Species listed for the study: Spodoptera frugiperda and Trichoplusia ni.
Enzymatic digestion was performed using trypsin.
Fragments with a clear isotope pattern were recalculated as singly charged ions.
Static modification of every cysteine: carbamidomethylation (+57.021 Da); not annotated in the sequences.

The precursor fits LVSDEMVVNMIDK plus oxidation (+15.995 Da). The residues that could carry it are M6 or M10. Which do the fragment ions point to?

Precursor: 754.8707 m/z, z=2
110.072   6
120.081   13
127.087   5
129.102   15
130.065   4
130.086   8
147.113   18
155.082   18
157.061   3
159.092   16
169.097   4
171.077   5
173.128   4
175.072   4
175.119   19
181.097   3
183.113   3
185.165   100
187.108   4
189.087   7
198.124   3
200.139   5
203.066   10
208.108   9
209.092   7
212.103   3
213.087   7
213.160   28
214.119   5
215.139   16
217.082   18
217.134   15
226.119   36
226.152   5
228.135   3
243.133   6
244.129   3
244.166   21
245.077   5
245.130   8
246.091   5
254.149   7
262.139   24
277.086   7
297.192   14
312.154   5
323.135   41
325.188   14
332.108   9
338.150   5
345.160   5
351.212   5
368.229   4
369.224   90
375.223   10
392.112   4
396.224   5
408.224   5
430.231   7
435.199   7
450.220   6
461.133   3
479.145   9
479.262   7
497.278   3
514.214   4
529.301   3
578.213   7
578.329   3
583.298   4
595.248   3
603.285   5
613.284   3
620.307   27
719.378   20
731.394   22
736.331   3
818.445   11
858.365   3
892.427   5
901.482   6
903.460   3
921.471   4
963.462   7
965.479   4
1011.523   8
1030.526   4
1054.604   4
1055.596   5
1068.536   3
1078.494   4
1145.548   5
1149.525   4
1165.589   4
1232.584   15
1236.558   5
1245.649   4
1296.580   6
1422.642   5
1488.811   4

Compatible with y5 at 620.307, y6 at 719.378 and y7 at 818.445: M6. Not compatible: M10. Site assignment: M6 (LVSDEM[+15.9949]VVNMIDK).

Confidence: confident
Fragment ions: 185.165 = a2, 213.160 = b2, 620.307 = y5, 262.139 = y2, 719.378 = y6, 147.113 = y1, 1232.584 = y11-CH4SO, 129.102 = y1-H2O, 818.445 = y7, 375.223 = y3, 479.145 = SDEM[+15.9949] internal, 332.108 = SDE internal, 130.086 = y1-NH3, 1296.580 = y11, 901.482 = y8-CH4SO, 345.160 = VNM internal, 1145.548 = y10-CH4SO, 603.285 = y5-NH3, 965.479 = y8, 392.112 = DEM[+15.9949] internal, 1030.526 = y9-CH4SO, 244.129 = y2-H2O